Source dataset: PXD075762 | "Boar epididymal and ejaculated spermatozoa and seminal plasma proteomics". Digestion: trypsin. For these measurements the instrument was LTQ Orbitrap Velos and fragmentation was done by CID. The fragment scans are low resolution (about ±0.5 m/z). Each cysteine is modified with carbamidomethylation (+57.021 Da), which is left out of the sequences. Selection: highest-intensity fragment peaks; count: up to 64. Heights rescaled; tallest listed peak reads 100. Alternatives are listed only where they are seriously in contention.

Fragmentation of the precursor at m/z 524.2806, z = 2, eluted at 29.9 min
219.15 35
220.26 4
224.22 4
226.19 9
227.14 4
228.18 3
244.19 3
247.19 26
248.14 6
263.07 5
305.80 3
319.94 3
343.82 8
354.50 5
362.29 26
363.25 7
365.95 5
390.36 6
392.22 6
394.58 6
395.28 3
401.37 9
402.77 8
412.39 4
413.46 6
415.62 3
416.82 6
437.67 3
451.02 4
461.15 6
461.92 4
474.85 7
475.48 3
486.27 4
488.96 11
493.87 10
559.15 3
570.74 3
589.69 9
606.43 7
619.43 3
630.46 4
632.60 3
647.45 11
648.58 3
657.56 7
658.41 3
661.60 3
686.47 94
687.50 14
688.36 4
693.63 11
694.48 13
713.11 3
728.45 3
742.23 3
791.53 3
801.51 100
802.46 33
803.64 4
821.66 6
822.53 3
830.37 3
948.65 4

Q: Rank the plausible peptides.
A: VFDPAQTAAK, probability 90%

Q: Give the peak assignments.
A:
390.36,y4
686.47,y7
343.82,y7^2
801.51,y8
401.37,y8^2
948.65,y9
247.19,b2
362.29,b3
219.15,a2
630.46,a6
363.25,b3 isotope
687.50,y7 isotope
802.46,y8 isotope

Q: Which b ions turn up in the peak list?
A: b2 and b3.

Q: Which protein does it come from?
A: Zinc finger C2HC-type containing 1B (ZC2HC1B, A0A8D1DCC3), residues 148 to 157.